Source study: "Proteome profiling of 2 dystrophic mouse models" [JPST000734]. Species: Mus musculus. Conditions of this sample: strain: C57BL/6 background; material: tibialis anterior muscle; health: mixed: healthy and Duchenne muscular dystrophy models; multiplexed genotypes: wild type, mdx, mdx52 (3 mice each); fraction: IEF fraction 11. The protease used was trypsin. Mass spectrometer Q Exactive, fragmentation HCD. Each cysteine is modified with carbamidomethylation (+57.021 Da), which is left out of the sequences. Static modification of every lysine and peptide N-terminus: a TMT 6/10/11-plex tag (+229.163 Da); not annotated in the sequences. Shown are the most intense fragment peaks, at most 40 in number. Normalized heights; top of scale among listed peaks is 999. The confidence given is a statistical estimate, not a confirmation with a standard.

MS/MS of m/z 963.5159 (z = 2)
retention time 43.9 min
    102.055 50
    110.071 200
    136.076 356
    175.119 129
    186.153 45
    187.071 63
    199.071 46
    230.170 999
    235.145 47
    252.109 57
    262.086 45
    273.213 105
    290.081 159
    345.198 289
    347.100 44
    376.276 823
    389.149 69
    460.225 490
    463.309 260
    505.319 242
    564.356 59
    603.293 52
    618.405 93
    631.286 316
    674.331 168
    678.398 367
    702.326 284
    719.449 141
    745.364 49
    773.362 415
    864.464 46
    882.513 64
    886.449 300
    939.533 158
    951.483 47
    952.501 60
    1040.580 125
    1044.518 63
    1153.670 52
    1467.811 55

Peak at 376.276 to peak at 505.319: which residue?
Gap of 129.043 observed, consistent with residue mass 129.043 for glutamine (Q) with deamidation.

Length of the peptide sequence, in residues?
The peptide has 14 residues.

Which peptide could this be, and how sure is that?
{"DDGNAAITGYTIQ(deam)K": 0.99}

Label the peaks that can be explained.
136.076,immonium Y
230.170,tag ion
345.198,b(1)
376.276,y(1)
460.225,b(2)
505.319,y(2)
603.293,a(4)
618.405,y(3)
631.286,b(4)
674.331,a(5)
702.326,b(5)
719.449,y(4)
745.364,a(6)
773.362,b(6)
882.513,y(5)
886.449,b(7)
939.533,y(6)
1040.580,y(7)
1044.518,b(9)
1153.670,y(8)

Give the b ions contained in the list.
b1, b2, b4, b5, b6, b7 and b9.

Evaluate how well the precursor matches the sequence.
By calculation the m/z is 963.5147, which means an error of +1.3 ppm.